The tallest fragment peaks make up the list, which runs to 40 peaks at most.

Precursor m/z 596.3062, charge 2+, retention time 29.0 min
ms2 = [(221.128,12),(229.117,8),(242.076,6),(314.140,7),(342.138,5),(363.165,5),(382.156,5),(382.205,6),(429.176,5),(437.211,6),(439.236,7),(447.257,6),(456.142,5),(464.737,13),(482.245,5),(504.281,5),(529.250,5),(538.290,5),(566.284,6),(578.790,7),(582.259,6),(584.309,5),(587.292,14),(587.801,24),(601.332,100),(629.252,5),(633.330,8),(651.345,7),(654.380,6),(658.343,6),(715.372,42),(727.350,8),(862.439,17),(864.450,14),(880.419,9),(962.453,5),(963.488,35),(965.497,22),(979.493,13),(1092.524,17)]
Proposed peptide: VETFNPGNSVK (0.99)
Chemical formula: C52H82N14O18; Theoretical neutral mass: 1190.5932 Da; Precursor mass error: +3.9 ppm; Backbone bonds with an ion: 7 of 10; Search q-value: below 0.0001; Observed mass: 1190.598 Da; Order not fixed by the main ion series: N8-K11
Interpreted peaks:
- 447.257: y4+
- 504.281: y5+ +G
- 601.332: y6+ +P
- 715.372: y7+ +N
- 862.439: y8+ +F
- 963.488: y9+ +T
- 482.245: y9++
- 1092.524: y10+ +E
- 229.117: b2+ +VE
- 584.309: y6-NH3+
- 727.350: b7-H2O+
- 587.292: prec-H2O++
- 587.801: prec-NH3++
- 363.165: int. TFN

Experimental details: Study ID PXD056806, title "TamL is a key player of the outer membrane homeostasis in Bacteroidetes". Biological source: Flavobacterium johnsoniae. Sample conditions: medium: CYE medium. Protease for the digest: trypsin. The instrument in this experiment was timsTOF Pro.